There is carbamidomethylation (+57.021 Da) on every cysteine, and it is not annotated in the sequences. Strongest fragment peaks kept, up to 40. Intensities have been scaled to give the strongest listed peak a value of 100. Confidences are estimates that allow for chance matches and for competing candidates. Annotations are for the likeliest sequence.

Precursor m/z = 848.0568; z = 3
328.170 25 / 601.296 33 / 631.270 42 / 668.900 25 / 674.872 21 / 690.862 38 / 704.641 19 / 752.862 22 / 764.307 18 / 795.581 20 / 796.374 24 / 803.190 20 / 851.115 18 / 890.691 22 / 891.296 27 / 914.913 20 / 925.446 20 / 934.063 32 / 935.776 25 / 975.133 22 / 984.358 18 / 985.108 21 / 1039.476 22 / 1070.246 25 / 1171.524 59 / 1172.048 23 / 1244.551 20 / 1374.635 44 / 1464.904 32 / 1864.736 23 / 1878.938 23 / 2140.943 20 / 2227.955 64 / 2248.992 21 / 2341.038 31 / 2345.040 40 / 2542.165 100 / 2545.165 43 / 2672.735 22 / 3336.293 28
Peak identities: y9+ at 1039.476, y21++ at 1171.524, b13+ at 1374.635, b21+ at 2248.992, b12-NH3+ at 1244.551, precursor+ at 2542.165
Assignment: TVLSANADHMAQIEGLMDDVDFK + a sodium ion in place of a proton (+21.982 Da) (site open) 0.40

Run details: Source species: Mus musculus. Conditions of this sample: material: sperm from caudal epididymis; time: 8 weeks old; multiplexed genotypes: Tmem232 knockout and wild type. The proteins were cleaved with trypsin. Measurements were performed with timsTOF Pro as the instrument. Fragment peaks have been charge-reduced to 1+ wherever their charge could be determined.